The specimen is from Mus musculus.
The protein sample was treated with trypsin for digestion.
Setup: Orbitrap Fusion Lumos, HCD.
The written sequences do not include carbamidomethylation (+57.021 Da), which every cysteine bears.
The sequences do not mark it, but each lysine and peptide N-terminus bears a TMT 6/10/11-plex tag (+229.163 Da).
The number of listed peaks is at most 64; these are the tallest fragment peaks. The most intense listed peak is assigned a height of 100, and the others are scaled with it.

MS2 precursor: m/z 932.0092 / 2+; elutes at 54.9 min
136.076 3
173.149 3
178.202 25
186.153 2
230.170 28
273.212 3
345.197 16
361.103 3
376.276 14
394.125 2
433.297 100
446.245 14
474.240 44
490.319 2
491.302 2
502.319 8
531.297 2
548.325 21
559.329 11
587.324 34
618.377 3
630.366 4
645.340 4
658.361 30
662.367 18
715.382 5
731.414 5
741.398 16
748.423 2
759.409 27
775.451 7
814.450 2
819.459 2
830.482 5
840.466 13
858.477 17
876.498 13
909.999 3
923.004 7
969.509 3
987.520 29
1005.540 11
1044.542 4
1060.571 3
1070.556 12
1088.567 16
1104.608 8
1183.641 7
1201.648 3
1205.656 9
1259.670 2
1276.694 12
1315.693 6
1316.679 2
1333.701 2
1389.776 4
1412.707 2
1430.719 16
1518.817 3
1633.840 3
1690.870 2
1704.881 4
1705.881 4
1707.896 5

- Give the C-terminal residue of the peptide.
  K, lysine.

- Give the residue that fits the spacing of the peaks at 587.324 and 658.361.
  With a residue mass of 71.037, alanine (A) matches the gap of 71.037.

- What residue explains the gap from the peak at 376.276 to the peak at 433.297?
  Measured gap 57.021 versus residue mass 57.021: a match to glycine (G).

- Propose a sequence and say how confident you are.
  DEIATVETINN[Deamidated]GK
P(correct): 99%

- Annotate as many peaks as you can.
  230.170: tag ion, 345.197: b1, 376.276: y1, 433.297: y2, 446.245: a2, 474.240: b2, 531.297: y3-17, 548.325: y3, 559.329: a3, 587.324: b3, 630.366: a4, 645.340: y4-17, 658.361: b4, 662.367: y4, 731.414: a5, 741.398: b5-18, 759.409: b5, 775.451: y5, 830.482: a6, 840.466: b6-18, 858.477: b6, 876.498: y6, 923.004: p-18^2+, 969.509: b7-18, 987.520: b7, 1005.540: y7, 1060.571: a8, 1070.556: b8-18, 1088.567: b8, 1104.608: y8, 1183.641: b9-18, 1201.648: b9, 1205.656: y9, 1259.670: y10-17, 1276.694: y10, 1315.693: b10, 1389.776: y11, 1412.707: b11-18, 1430.719: b11, 1518.817: y12

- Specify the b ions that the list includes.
  b1, b2, b3, b4, b5, b6, b7, b8, b9, b10 and b11.

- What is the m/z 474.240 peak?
  The m/z 474.240 peak is b2, meaning the first 2 residues (DE), charge 1+.